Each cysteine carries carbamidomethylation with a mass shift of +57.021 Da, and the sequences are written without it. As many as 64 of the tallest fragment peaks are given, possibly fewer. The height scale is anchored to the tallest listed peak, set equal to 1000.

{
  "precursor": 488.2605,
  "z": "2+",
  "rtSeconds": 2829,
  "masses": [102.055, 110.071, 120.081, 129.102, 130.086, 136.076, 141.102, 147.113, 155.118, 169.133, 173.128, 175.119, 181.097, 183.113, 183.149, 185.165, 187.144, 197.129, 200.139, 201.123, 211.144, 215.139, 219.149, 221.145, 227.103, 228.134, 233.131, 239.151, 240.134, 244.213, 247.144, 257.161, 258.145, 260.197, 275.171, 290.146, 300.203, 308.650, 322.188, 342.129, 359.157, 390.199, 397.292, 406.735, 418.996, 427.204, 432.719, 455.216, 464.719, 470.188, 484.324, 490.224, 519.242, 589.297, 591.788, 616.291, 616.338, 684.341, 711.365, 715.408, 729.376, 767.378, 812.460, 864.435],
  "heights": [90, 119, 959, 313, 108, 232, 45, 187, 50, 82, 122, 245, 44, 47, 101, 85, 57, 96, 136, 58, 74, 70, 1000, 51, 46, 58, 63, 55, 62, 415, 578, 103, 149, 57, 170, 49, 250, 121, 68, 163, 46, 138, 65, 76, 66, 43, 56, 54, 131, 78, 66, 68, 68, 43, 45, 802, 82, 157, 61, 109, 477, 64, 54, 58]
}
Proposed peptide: FVLPEDQK
Estimated probability: 99%
Modified residues: none | Theoretical neutral mass: 974.5073 Da | Mass error: -0.9 ppm | Explained intensity: 60% | Backbone bonds with an ion: 6 of 7 | Observed mass: 974.506 Da | Residues whose order the peaks leave open: F1-V2
What each peak is: y1 (147.11), y2 (275.17), y3 (390.20), y4 (519.24), y5 (616.29), y5++ (308.65), y6 (729.38), b2 (247.14), y1-H2O (129.10), y1-NH3 (130.09), y2-H2O (257.16), y2-NH3 (258.15), y6-H2O (711.37), a2 (219.15), internal LP-CO (183.15), internal LP (211.14), internal PE (227.10), internal PED (342.13), internal LPED (455.22), internal PEDQ (470.19), immonium E (102.06), immonium F (120.08)

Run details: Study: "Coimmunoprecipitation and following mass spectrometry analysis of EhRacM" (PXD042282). In terms of species, the sample is from Entamoeba histolytica HM-1:IMSS. The sample: strain: HM-1:IMSS; material: trophozoites; genotype: empty vector (pEhEx-HA mock); treatment: DSP crosslinking; medium: BIS medium; extract: anti-HA co-immunoprecipitation eluate. The sample was digested using trypsin. Which instrument? Orbitrap Fusion Lumos.